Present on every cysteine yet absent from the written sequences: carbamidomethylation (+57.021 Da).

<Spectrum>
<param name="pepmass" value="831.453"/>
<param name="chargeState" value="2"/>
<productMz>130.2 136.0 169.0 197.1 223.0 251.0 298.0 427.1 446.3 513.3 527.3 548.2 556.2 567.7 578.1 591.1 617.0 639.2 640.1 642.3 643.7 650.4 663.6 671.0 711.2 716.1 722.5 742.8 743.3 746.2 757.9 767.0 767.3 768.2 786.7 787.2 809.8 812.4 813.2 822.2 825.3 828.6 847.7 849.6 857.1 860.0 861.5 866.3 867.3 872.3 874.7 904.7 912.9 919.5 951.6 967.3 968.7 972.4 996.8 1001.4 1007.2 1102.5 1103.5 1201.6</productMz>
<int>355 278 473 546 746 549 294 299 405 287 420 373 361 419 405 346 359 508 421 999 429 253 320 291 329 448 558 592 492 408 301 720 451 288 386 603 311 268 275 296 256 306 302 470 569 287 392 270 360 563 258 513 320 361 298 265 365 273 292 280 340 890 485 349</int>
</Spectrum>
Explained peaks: 642.3 (y(6)), 1102.5 (y(10)), 223.0 (a(2)), 872.3 (y(8)), 251.0 (b(2)), 743.3 (y(7)), 1103.5 (y(10) isotope), 446.3 (y(4)), 919.5 (b(8)), 1201.6 (y(11)), 822.2 (precursor-18(2+)), 1001.4 (y(9)), 136.0 (Y immonium)
Ranked matches:
- SYLPVTEETPVVSLK, probability 0.99
Molecular formula: C76H124N16O25
Intensity explained: 26%
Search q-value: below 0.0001
Protein: Threonine synthase (Tery_0140, Q11A39)
Taxon: Trichodesmium erythraeum
Residues the ladder does not order: S1-Y2, L3-P4, P10-V11, V12-K15

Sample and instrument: The biological material was derived from Trichodesmium erythraeum IMS101. Recorded for this sample: strain: IMS101. Proteolysis was carried out with trypsin. These spectra were measured on Orbitrap Fusion. MS2 resolution: low (0.5 m/z tolerance).